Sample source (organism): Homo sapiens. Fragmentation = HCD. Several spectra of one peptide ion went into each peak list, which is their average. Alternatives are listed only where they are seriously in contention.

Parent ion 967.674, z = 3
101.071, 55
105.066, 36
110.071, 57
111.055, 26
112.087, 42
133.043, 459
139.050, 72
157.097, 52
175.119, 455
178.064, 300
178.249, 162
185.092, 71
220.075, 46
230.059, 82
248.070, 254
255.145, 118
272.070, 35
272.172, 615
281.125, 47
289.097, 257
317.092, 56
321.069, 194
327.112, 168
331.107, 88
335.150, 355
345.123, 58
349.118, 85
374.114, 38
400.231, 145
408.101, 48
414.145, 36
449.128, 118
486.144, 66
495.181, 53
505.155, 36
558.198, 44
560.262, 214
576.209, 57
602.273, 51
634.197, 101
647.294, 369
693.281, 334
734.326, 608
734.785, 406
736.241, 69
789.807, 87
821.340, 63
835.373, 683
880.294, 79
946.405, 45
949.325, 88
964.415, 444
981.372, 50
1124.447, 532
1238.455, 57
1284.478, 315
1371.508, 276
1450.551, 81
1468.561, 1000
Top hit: C[Carbamidomethyl]STSGTC[Carbamidomethyl]GSSC[Carbamidomethyl]C[Carbamidomethyl]QPSC[Carbamidomethyl]C[Carbamidomethyl]ETSSC[Carbamidomethyl]QPR (prob. 0.99)
Mods: carbamidomethylation on C1, carbamidomethylation on C7, carbamidomethylation on C11, carbamidomethylation on C12, carbamidomethylation on C16, carbamidomethylation on C17 and carbamidomethylation on C22
Elemental formula: C103H169N37O47S7
Matched intensity: 81%
Bonds covered: 14 of 24
Organism: Homo sapiens
Residues the ladder does not order: C1-S2, S4-Q13
Labelled peaks:
m/z 175.119: y1
m/z 272.172: y2
m/z 400.231: y3
m/z 560.262: y4
m/z 647.294: y5
m/z 734.326: y6
m/z 835.373: y7
m/z 964.415: y8
m/z 1124.447: y9
m/z 1284.478: y10
m/z 1371.508: y11
m/z 1468.561: y12
m/z 734.785: y12(2+)
m/z 248.070: b2
m/z 349.118: b3
m/z 255.145: y2-NH3
m/z 946.405: y8-H2O
m/z 1450.551: y12-H2O
m/z 789.807: y13-H2O(2+)
m/z 230.059: b2-H2O
m/z 331.107: b3-H2O
m/z 576.209: b6-H2O
m/z 736.241: b7-H2O
m/z 880.294: b9-H2O
m/z 133.043: a1
m/z 220.075: a2
m/z 157.097: int(PS-CO)
m/z 185.092: int(PS)
m/z 289.097: int(C[Carbamidomethyl]Q)
m/z 321.069: int(C[Carbamidomethyl]C[Carbamidomethyl])
m/z 327.112: int(PSC[Carbamidomethyl]-H2O)
m/z 345.123: int(PSC[Carbamidomethyl])
m/z 408.101: int(SC[Carbamidomethyl]C[Carbamidomethyl])
m/z 449.128: int(C[Carbamidomethyl]C[Carbamidomethyl]Q)
m/z 505.155: int(PSC[Carbamidomethyl]C[Carbamidomethyl])
m/z 634.197: int(PSC[Carbamidomethyl]C[Carbamidomethyl]E)
m/z 101.071: Q immonium
m/z 112.087: R-NH3 immonium